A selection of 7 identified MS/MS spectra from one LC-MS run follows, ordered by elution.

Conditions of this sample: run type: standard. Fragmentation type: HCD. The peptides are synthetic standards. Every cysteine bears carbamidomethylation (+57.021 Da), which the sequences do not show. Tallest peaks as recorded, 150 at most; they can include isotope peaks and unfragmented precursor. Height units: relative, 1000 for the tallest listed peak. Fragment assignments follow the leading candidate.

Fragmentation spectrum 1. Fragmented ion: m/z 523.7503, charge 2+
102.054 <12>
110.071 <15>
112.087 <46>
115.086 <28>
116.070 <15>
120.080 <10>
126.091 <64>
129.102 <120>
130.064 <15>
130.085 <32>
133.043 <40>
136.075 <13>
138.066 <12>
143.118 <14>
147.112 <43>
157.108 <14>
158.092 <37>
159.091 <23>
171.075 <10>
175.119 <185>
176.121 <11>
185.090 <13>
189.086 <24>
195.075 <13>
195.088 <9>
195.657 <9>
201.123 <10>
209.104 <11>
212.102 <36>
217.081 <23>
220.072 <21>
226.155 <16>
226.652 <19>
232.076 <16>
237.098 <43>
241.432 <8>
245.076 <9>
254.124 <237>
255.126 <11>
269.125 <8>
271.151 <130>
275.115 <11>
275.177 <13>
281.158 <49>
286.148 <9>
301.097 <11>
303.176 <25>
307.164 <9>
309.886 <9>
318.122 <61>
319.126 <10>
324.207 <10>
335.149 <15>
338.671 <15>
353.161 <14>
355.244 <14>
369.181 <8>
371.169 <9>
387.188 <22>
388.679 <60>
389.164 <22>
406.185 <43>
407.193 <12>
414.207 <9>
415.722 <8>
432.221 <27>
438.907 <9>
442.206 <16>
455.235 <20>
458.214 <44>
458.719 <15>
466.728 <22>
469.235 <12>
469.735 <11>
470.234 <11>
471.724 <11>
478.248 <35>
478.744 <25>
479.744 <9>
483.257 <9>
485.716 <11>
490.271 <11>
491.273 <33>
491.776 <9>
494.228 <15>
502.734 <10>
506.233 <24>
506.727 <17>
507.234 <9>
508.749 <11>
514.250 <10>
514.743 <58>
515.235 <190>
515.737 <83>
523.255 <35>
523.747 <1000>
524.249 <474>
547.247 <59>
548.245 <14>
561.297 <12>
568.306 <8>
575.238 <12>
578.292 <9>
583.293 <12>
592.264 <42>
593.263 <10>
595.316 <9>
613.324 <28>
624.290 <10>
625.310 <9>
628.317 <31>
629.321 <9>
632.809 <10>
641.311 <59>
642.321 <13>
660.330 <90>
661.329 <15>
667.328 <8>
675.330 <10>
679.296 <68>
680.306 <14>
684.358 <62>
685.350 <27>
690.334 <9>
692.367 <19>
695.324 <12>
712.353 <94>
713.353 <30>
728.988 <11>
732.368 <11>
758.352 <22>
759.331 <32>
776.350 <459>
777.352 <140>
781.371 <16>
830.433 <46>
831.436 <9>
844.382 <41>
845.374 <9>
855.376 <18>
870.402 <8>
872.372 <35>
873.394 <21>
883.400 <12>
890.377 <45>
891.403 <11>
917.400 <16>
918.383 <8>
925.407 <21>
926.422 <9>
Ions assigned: 112.09 = imm R-NH3; 133.04 = imm C(cam); 157.11 = y1-H2O+; 158.09 = y1-NH3+; 159.09 = imm W; 175.12 = y1+; 176.12 = y1+ isotope; 185.09 = internal PS; 232.08 = internal AC; 254.12 = b2-NH3+; 255.13 = b2-NH3+ isotope; 271.15 = b2+; 318.12 = y2-NH3+; 319.13 = y2-NH3+ isotope; 335.15 = y2+; 353.16 = internal PSW-H2O; 371.17 = internal PSW; 388.68 = y6++; 406.19 = y3+; 407.19 = y3+ isotope; 442.21 = internal PSWA; 455.24 = b4+; 458.21 = y7-NH3++; 458.72 = y7-NH3++ isotope; 466.73 = y7++; 514.74 = precursor-H2O++; 515.24 = precursor-NH3++; 515.74 = precursor-NH3++ isotope; 523.75 = precursor++; 524.25 = precursor++ isotope; 575.24 = y4-NH3+; 592.26 = y4+; 593.26 = y4+ isotope; 624.29 = b5-NH3+; 641.31 = b5+; 642.32 = b5+ isotope; 679.30 = y5+; 684.36 = a6+; 695.32 = b6-NH3+; 712.35 = b6+; 713.35 = b6+ isotope; 776.35 = y6+; 777.35 = y6+ isotope; 844.38 = a7+; 872.37 = b7+
Peptide: NRPSWACR
Chance of being right: 0.99
Lower-ranked matches: nothing close

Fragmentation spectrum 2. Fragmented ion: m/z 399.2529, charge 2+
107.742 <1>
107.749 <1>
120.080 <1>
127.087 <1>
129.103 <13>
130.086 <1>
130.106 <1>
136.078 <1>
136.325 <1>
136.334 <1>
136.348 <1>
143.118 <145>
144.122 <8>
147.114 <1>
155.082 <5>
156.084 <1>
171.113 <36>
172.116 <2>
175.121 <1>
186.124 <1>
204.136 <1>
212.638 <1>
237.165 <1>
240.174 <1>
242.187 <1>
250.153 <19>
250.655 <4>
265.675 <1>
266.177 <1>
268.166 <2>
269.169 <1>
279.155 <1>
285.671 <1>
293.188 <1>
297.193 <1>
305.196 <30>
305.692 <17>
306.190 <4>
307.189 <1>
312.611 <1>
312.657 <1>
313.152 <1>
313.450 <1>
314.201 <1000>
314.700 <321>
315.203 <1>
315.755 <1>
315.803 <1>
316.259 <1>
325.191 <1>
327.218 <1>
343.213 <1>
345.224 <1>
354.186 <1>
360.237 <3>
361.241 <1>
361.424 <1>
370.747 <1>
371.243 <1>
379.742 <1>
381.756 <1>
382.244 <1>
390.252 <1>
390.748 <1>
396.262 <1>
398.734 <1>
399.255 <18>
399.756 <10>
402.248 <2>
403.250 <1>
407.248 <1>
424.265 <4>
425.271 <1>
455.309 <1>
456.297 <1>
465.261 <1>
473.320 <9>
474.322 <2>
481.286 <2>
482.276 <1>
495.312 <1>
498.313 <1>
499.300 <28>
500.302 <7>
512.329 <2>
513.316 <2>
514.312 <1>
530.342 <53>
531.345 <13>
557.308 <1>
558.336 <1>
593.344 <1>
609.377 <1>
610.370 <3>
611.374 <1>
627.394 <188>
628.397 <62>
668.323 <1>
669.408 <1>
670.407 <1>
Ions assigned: 127.09 = internal PG-CO; 129.10 = y1-H2O+; 130.09 = y1-NH3+; 130.11 = y1-H2O+ isotope; 143.12 = a2+; 144.12 = a2+ isotope; 147.11 = y1+; 155.08 = internal PG; 156.08 = internal PG isotope; 171.11 = b2+; 172.12 = b2+ isotope; 186.12 = y2-H2O+; 204.14 = y2+; 237.17 = y4++; 240.17 = a3+; 250.15 = b3-H2O+; 265.68 = y5++; 266.18 = y5++ isotope; 268.17 = b3+; 269.17 = b3+ isotope; 297.19 = a4+; 305.69 = y6-NH3++; 306.19 = y6-NH3++ isotope; 314.20 = y6++; 314.70 = y6++ isotope; 315.20 = y6++ 2nd isotope; 325.19 = b4+; 343.21 = y3-NH3+; 360.24 = y3+; 361.24 = y3+ isotope; 370.75 = y7++; 390.25 = precursor-H2O++; 399.26 = precursor++; 399.76 = precursor++ isotope; 424.27 = internal PGIR; 425.27 = internal PGIR isotope; 455.31 = y4-H2O+; 456.30 = y4-NH3+; 473.32 = y4+; 474.32 = y4+ isotope; 481.29 = internal PGIRG; 513.32 = y5-NH3+; 530.34 = y5+; 531.35 = y5+ isotope; 610.37 = y6-NH3+; 611.37 = y6-NH3+ isotope; 627.39 = y6+; 628.40 = y6+ isotope
Peptide: GIPGIRGK
Chance of being right: 0.90
Lower-ranked matches: nothing close

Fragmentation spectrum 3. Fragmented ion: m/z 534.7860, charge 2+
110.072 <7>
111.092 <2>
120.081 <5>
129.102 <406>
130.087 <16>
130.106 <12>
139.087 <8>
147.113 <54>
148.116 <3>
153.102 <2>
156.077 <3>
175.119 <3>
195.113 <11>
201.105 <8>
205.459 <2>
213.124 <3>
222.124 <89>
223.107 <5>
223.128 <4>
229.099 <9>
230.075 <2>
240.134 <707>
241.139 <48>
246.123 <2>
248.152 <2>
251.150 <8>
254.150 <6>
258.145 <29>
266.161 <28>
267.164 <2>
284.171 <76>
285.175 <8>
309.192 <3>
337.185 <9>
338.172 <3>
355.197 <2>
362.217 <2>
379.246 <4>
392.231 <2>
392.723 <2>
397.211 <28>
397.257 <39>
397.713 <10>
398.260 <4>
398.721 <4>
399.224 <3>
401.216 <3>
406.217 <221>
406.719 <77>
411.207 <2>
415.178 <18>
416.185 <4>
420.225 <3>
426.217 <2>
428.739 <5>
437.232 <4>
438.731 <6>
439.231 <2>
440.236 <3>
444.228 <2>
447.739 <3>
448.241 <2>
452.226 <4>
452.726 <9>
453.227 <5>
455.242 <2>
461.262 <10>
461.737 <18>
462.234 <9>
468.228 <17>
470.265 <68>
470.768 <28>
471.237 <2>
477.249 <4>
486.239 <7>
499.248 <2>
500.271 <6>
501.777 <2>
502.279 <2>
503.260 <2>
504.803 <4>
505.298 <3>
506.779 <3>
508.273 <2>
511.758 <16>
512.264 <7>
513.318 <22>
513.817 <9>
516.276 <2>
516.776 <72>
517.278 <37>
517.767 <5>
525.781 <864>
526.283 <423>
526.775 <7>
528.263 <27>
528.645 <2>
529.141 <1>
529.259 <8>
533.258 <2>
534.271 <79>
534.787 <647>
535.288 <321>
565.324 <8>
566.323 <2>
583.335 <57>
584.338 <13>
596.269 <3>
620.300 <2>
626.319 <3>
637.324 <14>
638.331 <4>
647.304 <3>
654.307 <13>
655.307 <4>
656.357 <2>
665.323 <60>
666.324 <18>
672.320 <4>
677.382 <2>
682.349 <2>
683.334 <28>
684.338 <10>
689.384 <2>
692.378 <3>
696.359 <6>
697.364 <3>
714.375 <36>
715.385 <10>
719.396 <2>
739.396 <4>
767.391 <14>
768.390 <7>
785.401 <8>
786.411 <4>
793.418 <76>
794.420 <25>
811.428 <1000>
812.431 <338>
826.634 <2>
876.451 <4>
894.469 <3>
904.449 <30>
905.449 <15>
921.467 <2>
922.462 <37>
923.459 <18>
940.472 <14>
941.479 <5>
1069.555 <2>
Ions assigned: 110.07 = imm H; 129.10 = y1-H2O+; 130.09 = y1-NH3+; 130.11 = y1-H2O+ isotope; 147.11 = y1+; 148.12 = y1+ isotope; 201.11 = internal PM-CO; 229.10 = internal PM; 240.13 = b2-H2O+; 241.14 = b2-H2O+ isotope; 251.15 = internal LH; 258.15 = b2+; 266.16 = y2-H2O+; 267.16 = y2-H2O+ isotope; 284.17 = y2+; 285.18 = y2+ isotope; 337.19 = b3-H2O+; 338.17 = b3-NH3+; 355.20 = b3+; 379.25 = y3-H2O+; 397.26 = y3+; 398.26 = y3+ isotope; 406.22 = y6++; 406.72 = y6++ isotope; 415.18 = internal PMW; 416.19 = internal PMW isotope; 437.23 = internal WLH; 452.73 = b7-H2O++; 453.23 = b7-H2O++ isotope; 461.74 = b7++; 462.23 = b7++ isotope; 468.23 = b4-H2O+; 470.27 = y7++; 470.77 = y7++ isotope; 486.24 = b4+; 525.78 = precursor-H2O++; 526.28 = precursor-H2O++ isotope; 528.26 = internal PMWL; 534.79 = precursor++; 535.29 = precursor++ isotope; 565.32 = y4-H2O+; 566.32 = y4-H2O+ isotope; 583.34 = y4+; 584.34 = y4+ isotope; 654.31 = b5-H2O+; 655.31 = b5-H2O+ isotope; 665.32 = internal PMWLH; 666.32 = internal PMWLH isotope; 672.32 = b5+; 714.38 = y5+; 715.39 = y5+ isotope; 767.39 = b6-H2O+; 768.39 = b6-H2O+ isotope; 785.40 = b6+; 786.41 = b6+ isotope; 811.43 = y6+; 812.43 = y6+ isotope; 894.47 = a7+; 904.45 = b7-H2O+; 905.45 = b7-H2O+ isotope; 922.46 = b7+; 923.46 = b7+ isotope
Peptide: EKPMWLHK
Chance of being right: 0.99
Lower-ranked matches: nothing close

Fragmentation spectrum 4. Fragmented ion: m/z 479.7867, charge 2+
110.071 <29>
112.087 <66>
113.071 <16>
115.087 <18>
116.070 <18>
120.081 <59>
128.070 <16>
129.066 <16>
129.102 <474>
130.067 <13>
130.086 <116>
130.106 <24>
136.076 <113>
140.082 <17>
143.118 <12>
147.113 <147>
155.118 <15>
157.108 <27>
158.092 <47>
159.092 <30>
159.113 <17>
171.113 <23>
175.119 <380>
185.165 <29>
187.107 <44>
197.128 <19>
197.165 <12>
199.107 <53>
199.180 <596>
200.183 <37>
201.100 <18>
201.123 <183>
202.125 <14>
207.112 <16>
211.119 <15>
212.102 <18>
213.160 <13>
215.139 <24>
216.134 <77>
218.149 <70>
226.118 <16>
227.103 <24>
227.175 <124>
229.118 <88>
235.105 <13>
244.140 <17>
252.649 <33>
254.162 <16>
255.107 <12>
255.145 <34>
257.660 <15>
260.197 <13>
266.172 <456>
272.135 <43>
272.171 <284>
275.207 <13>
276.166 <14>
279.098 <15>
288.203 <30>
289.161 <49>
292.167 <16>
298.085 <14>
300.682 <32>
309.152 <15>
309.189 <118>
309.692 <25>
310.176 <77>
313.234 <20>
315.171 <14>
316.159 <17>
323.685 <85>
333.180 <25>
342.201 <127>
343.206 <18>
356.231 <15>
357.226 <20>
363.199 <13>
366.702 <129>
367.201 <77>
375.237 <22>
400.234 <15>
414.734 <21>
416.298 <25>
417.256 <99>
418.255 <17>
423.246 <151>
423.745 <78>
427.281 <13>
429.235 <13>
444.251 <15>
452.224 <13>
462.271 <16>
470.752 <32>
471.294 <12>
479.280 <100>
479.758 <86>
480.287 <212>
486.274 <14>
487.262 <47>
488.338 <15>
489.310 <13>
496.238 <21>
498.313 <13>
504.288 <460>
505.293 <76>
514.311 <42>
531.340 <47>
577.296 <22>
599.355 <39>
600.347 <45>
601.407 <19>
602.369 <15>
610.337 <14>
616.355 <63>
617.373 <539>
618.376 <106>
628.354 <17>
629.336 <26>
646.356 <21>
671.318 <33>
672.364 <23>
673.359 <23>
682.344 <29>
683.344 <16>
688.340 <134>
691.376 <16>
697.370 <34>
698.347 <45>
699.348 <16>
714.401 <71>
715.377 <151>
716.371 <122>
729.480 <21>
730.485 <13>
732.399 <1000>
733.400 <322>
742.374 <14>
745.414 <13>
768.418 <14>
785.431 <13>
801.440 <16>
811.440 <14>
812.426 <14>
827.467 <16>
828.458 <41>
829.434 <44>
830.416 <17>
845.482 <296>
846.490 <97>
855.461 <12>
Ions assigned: 112.09 = imm R-NH3; 157.11 = y1-H2O+; 158.09 = y1-NH3+; 175.12 = y1+; 199.18 = a2+; 200.18 = a2+ isotope; 201.12 = internal LS; 202.13 = internal LS isotope; 216.13 = internal SK; 227.18 = b2+; 229.12 = internal LD; 252.65 = y4++; 272.14 = y2-NH3+; 289.16 = y2+; 309.19 = y5++; 309.69 = y5++ isotope; 342.20 = b3+; 343.21 = b3+ isotope; 366.70 = y6++; 367.20 = y6++ isotope; 400.23 = y3-NH3+; 414.73 = y7-NH3++; 417.26 = y3+; 423.25 = y7++; 423.75 = y7++ isotope; 429.24 = internal LDLS; 486.27 = y4-H2O+; 487.26 = y4-NH3+; 504.29 = y4+; 505.29 = y4+ isotope; 600.35 = y5-NH3+; 617.37 = y5+; 618.38 = y5+ isotope; 715.38 = y6-NH3+; 732.40 = y6+; 733.40 = y6+ isotope; 827.47 = y7-H2O+; 828.46 = y7-NH3+; 845.48 = y7+; 846.49 = y7+ isotope
Peptide: ILDLSKNR
Chance of being right: 0.99
Lower-ranked matches: nothing close

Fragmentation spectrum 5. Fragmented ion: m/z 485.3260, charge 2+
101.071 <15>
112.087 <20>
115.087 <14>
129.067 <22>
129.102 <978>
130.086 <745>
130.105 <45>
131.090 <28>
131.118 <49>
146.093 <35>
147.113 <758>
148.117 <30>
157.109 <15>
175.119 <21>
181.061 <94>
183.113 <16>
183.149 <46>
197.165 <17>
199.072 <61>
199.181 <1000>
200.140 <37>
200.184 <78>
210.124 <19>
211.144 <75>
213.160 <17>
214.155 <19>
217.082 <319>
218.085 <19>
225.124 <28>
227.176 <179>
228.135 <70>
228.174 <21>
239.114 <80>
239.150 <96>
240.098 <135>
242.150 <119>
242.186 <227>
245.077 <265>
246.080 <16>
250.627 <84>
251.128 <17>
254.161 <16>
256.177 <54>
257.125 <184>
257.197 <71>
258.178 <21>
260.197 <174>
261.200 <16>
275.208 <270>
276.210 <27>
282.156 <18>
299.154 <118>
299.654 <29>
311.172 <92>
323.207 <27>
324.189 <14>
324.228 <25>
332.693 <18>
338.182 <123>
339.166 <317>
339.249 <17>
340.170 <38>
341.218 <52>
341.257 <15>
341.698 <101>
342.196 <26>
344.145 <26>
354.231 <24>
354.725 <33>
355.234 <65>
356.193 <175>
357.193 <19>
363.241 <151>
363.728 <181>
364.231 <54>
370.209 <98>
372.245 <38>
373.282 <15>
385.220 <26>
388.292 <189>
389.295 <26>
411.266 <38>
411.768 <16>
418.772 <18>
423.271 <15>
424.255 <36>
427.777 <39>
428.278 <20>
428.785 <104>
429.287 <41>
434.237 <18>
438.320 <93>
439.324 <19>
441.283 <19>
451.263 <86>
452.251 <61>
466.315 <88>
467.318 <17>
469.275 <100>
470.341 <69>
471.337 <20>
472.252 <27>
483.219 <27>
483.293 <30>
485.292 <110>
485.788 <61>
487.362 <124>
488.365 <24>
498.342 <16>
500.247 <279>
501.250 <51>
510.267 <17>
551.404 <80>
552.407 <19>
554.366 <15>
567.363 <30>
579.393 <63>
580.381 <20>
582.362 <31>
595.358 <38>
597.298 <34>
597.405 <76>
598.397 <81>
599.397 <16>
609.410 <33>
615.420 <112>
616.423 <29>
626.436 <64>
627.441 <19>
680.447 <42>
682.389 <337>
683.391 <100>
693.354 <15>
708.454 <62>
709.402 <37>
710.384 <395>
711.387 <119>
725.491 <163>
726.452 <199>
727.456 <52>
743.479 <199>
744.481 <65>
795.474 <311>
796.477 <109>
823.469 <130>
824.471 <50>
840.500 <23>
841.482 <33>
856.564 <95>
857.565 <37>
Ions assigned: 101.07 = imm Q; 129.10 = y1-H2O+; 130.09 = y1-NH3+; 130.11 = y1-H2O+ isotope; 131.09 = y1-NH3+ isotope; 147.11 = y1+; 148.12 = y1+ isotope; 199.18 = a2+; 200.18 = a2+ isotope; 227.18 = b2+; 257.20 = y2-H2O+; 258.18 = y2-NH3+; 275.21 = y2+; 276.21 = y2+ isotope; 341.22 = internal QVL; 341.26 = internal VLK; 355.23 = b3+; 356.19 = internal QQV; 357.19 = internal QQV isotope; 363.73 = y6-NH3++; 364.23 = y6-NH3++ isotope; 370.21 = internal LQQ; 372.25 = y6++; 388.29 = y3+; 389.30 = y3+ isotope; 428.79 = y7++; 429.29 = y7++ isotope; 469.28 = internal LQQV; 483.29 = b4+; 487.36 = y4+; 488.37 = y4+ isotope; 554.37 = a5+; 582.36 = b5+; 598.40 = y5-NH3+; 599.40 = y5-NH3+ isotope; 615.42 = y5+; 616.42 = y5+ isotope; 726.45 = y6-NH3+; 727.46 = y6-NH3+ isotope; 743.48 = y6+; 744.48 = y6+ isotope; 856.56 = y7+; 857.57 = y7+ isotope
Peptide: LLQQVLKK
Chance of being right: 0.99
Lower-ranked matches: nothing close

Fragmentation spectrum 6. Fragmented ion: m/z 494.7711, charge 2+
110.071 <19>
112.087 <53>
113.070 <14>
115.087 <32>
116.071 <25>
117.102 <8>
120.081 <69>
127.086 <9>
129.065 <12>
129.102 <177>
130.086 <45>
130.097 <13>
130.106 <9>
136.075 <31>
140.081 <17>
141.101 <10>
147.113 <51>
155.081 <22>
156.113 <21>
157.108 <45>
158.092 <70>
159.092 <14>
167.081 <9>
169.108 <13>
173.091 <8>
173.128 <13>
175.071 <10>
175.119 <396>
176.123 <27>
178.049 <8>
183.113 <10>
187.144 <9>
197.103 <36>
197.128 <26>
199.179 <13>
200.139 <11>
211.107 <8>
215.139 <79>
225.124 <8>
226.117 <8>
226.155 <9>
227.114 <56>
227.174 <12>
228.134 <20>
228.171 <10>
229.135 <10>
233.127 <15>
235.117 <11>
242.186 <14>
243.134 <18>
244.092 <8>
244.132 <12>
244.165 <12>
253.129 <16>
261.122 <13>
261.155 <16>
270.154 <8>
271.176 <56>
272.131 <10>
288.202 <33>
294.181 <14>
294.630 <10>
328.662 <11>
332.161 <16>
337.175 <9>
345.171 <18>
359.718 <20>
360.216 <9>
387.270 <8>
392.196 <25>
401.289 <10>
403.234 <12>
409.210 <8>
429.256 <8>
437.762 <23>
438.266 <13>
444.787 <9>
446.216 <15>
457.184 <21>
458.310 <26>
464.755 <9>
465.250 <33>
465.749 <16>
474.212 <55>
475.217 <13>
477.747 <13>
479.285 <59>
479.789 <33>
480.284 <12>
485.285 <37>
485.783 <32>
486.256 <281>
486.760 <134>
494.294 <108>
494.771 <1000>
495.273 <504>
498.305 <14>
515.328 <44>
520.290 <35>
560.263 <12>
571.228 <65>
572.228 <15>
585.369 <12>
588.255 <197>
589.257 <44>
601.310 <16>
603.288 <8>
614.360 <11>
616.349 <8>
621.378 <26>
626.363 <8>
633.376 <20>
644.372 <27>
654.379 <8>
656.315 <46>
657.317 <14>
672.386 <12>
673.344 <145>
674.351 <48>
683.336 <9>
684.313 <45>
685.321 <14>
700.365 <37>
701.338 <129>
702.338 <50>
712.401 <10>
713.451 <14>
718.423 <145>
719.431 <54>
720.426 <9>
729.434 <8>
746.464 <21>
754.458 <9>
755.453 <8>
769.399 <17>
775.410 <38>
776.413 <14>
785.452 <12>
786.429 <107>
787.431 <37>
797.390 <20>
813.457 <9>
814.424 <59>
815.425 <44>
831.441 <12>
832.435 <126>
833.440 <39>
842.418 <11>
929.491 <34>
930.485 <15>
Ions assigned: 112.09 = imm R-NH3; 157.11 = y1-H2O+; 158.09 = y1-NH3+; 175.12 = y1+; 176.12 = y1+ isotope; 197.10 = b2-NH3+; 199.18 = internal IL-CO; 200.14 = internal NI-CO; 227.17 = internal IL; 228.13 = internal NI; 244.09 = internal EN; 271.18 = y2-NH3+; 288.20 = y2+; 294.63 = b5++; 345.17 = b3+; 401.29 = y3+; 446.22 = a4+; 457.18 = b4-NH3+; 474.21 = b4+; 475.22 = b4+ isotope; 486.26 = precursor-NH3++; 486.76 = precursor-NH3++ isotope; 494.77 = precursor++; 495.27 = precursor++ isotope; 498.31 = y4-NH3+; 515.33 = y4+; 560.26 = a5+; 571.23 = b5-NH3+; 572.23 = b5-NH3+ isotope; 588.26 = b5+; 589.26 = b5+ isotope; 626.36 = y5-H2O+; 644.37 = y5+; 673.34 = a6+; 674.35 = a6+ isotope; 683.34 = b6-H2O+; 684.31 = b6-NH3+; 685.32 = b6-NH3+ isotope; 701.34 = b6+; 702.34 = b6+ isotope; 775.41 = y6+; 776.41 = y6+ isotope; 786.43 = a7+; 787.43 = a7+ isotope; 797.39 = b7-NH3+; 814.42 = b7+; 815.43 = b7+ isotope; 832.44 = y7+; 833.44 = y7+ isotope
Peptide: RGMENILR
Chance of being right: 0.99
Lower-ranked matches: nothing close

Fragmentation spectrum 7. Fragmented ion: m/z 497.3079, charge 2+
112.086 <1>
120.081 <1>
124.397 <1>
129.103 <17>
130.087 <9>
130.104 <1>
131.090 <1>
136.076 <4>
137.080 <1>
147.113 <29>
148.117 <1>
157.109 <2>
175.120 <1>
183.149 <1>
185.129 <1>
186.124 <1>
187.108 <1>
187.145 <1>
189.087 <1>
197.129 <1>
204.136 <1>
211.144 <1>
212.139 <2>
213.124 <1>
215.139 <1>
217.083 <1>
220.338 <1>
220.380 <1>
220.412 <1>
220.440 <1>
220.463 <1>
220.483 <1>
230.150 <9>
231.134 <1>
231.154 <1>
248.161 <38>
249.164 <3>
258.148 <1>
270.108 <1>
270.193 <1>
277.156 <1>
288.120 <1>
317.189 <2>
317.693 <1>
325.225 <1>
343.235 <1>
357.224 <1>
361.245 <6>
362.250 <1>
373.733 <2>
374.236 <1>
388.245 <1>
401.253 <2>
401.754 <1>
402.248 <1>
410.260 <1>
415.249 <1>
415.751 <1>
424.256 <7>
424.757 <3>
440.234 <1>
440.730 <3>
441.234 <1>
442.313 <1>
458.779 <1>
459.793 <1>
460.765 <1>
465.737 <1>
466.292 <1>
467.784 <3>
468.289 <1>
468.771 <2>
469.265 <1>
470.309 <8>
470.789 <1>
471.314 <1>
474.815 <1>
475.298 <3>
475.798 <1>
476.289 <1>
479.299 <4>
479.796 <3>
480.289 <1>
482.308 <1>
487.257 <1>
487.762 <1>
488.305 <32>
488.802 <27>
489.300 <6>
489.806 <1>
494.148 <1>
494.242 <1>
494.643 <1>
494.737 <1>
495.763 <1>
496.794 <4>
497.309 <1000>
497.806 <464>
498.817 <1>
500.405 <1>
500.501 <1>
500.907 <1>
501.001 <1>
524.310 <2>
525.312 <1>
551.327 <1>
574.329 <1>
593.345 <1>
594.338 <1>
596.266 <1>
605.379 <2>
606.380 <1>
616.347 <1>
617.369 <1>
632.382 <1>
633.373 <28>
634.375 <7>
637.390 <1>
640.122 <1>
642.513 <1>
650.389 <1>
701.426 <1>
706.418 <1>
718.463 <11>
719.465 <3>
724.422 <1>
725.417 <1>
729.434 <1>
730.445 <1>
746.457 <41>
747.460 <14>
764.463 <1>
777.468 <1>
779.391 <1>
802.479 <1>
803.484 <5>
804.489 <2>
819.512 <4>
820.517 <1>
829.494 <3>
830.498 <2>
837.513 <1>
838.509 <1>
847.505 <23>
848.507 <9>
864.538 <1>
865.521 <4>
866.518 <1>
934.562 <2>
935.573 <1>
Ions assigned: 112.09 = imm R-NH3; 129.10 = y1-H2O+; 130.09 = y1-NH3+; 131.09 = y1-NH3+ isotope; 136.08 = imm Y; 137.08 = imm Y isotope; 147.11 = y1+; 148.12 = y1+ isotope; 187.15 = internal LT-CO; 197.13 = internal LT-H2O; 215.14 = internal LT; 230.15 = y2-H2O+; 231.13 = y2-NH3+; 231.15 = y2-H2O+ isotope; 248.16 = y2+; 249.16 = y2+ isotope; 270.19 = b2+; 277.16 = internal LY; 317.19 = b5++; 317.69 = b5++ isotope; 343.24 = y3-H2O+; 357.22 = b3+; 361.25 = y3+; 362.25 = y3+ isotope; 373.73 = b6++; 374.24 = b6++ isotope; 415.25 = b7-H2O++; 415.75 = b7-H2O++ isotope; 424.26 = b7++; 424.76 = b7++ isotope; 442.31 = a4+; 470.31 = b4+; 471.31 = b4+ isotope; 488.31 = precursor-H2O++; 497.31 = precursor++; 497.81 = precursor++ isotope; 524.31 = y4+; 525.31 = y4+ isotope; 605.38 = a5+; 606.38 = a5+ isotope; 616.35 = b5-NH3+; 633.37 = b5+; 634.38 = b5+ isotope; 637.39 = y5+; 706.42 = y6-H2O+; 718.46 = a6+; 719.47 = a6+ isotope; 724.42 = y6+; 729.43 = b6-NH3+; 746.46 = b6+; 747.46 = b6+ isotope; 819.51 = a7+; 820.52 = a7+ isotope; 829.49 = b7-H2O+; 830.50 = b7-H2O+ isotope; 837.51 = y7+; 847.51 = b7+; 848.51 = b7+ isotope
Peptide: RLSLYLTK
Chance of being right: 0.99
Lower-ranked matches: nothing close